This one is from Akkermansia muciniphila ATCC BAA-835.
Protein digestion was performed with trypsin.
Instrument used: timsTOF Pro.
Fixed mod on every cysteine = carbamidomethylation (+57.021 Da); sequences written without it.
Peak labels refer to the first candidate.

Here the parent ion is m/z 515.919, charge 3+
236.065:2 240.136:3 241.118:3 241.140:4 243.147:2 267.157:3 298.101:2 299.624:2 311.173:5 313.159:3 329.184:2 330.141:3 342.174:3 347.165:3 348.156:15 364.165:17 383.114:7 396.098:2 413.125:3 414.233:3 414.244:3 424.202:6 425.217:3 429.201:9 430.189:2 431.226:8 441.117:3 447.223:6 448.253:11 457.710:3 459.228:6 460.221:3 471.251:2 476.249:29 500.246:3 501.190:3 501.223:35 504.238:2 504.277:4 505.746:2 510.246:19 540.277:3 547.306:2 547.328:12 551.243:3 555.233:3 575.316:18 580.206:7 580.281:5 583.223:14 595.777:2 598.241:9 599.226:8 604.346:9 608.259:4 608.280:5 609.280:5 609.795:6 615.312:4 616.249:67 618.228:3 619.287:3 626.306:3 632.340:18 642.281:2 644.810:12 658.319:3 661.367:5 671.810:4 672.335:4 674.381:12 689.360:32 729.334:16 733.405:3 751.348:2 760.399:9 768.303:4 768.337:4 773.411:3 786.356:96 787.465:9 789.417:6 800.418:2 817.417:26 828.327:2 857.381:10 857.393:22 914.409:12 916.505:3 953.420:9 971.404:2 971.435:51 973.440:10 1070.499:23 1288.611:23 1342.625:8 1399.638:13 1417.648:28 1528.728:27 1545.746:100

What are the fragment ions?
364.165  y3 +CGK
501.223  y4 +H
616.249  y5 +D
729.334  y6 +I
786.356  y7 +G
857.393  y8 +A
429.201  y8^2
914.409  y9 +G
457.710  y9^2
971.435  y10 +G
1070.499  y11 +V
609.280  y12^2 +F
1288.611  y13 +A
644.810  y13^2
1417.648  y14 +E
329.184  b3 +KEA
476.249  b4 +F
575.316  b5 +V
632.340  b6 +G
689.360  b7 +G
760.399  b8 +A
817.417  b9 +G
1342.625  b13
671.810  b13^2
1399.638  b14 +G
598.241  y5-18
599.226  y5-17
299.624  y5-18^2
768.337  y7-18
953.420  y10-18
240.136  b2-18
241.118  b2-17
311.173  b3-18
459.228  b4-17
615.312  b6-17
672.335  b7-17
448.253  a4
604.346  a6
661.367  a7
510.246  precursor-17^3
1545.746  precursor
348.156  internal EAF
413.125  internal DHC
447.223  internal EAFV

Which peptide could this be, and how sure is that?
KEAFVGGAGIDHCGK (prob. 99%)

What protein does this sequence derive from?
3-isopropylmalate dehydrogenase (leuB, B2UQ84), residues 42 to 56.

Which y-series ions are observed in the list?
y3, y4, y5, y6, y7, y8, y9, y10, y11, y12, y13 and y14.

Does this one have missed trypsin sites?
1 left uncut: after K1.

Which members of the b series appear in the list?
b3, b4, b5, b6, b7, b8, b9, b13 and b14.